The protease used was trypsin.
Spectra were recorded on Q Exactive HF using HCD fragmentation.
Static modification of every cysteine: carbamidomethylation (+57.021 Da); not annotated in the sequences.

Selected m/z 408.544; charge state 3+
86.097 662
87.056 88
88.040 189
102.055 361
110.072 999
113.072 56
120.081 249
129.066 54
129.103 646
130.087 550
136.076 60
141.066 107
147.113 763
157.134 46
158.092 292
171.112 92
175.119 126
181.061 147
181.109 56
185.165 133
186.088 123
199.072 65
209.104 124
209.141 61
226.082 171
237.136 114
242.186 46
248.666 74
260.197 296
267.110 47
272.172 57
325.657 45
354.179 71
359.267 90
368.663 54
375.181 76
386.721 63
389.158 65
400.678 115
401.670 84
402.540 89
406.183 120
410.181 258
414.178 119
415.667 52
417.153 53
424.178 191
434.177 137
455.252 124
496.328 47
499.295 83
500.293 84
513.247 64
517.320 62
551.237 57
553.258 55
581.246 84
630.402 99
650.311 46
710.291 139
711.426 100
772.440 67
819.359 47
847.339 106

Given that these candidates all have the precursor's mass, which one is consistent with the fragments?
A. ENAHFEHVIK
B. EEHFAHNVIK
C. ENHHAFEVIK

Option A.

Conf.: very high, 99%
Peak assignments: 110.072 is Imm-H | 147.113 is y1 | 86.097 is Imm-L/I | 129.103 is y1-H2O | 130.087 is y1-NH3 | 102.055 is a1 | 260.197 is y2 | 158.092 is internal-NA-CO | 120.081 is Imm-F | 424.178 is b7-H2O^2 | 226.082 is b2-H2O | 710.291 is b6-H2O | 434.177 is b4-H2O | 455.252 is y7^2 | 209.104 is internal-AH | 186.088 is internal-NA | 414.178 is internal-HFE | 237.136 is internal-HV | 847.339 is b7-H2O | 359.267 is y3 | 402.540 is precursor-H2O^3 | 87.056 is Imm-N | 581.246 is b5-H2O | 248.666 is y4^2 | 772.440 is y6 | 513.247 is internal-FEHV | 386.721 is y6^2 | 209.141 is internal-HV-CO | 551.237 is internal-HFEH | 181.109 is internal-AH-CO | 496.328 is y4 | 267.110 is internal-EH | 242.186 is y2-H2O